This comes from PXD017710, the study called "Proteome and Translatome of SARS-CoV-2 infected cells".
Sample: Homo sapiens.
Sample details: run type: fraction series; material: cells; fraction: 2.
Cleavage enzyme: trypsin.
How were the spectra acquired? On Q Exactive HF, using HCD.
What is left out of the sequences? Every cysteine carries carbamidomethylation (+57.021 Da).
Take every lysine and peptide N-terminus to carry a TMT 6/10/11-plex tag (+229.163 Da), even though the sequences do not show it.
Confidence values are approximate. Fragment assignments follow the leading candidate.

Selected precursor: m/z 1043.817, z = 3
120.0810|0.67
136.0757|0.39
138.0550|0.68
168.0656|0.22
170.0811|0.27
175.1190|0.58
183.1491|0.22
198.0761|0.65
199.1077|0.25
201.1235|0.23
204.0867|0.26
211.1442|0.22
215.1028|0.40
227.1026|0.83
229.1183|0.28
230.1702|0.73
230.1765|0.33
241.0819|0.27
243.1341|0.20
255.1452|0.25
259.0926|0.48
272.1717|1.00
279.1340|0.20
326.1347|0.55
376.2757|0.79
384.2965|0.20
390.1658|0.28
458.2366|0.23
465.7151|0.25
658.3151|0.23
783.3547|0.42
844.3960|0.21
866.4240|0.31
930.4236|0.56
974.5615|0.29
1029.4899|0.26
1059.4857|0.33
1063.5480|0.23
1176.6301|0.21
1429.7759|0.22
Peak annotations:
- 120.0810: Imm-F
- 136.0757: Imm-Y
- 175.1190: y1
- 230.1702: whole tag
- 255.1452: y2-NH3
- 272.1717: y2
- 458.2366: y4
- 658.3151: y6
- 783.3547: b4
- 844.3960: y7
- 866.4240: b5-CH4SO
- 930.4236: b5
- 1029.4899: b6
- 1059.4857: y9
ID: M(+15.99)YENFVEEVDAVDNGISQWAEGEPR
Estimated confidence: 90%
Elemental formula: C133[13C]4H202N33[15N]O48S
Theoretical neutral mass: 3128.4236 Da
Explained intensity: 41%
Measured neutral mass: 3128.429 Da
Order taken from the database: M1-N4, E7-I16, S17-Q18, A20-E21, G22-E23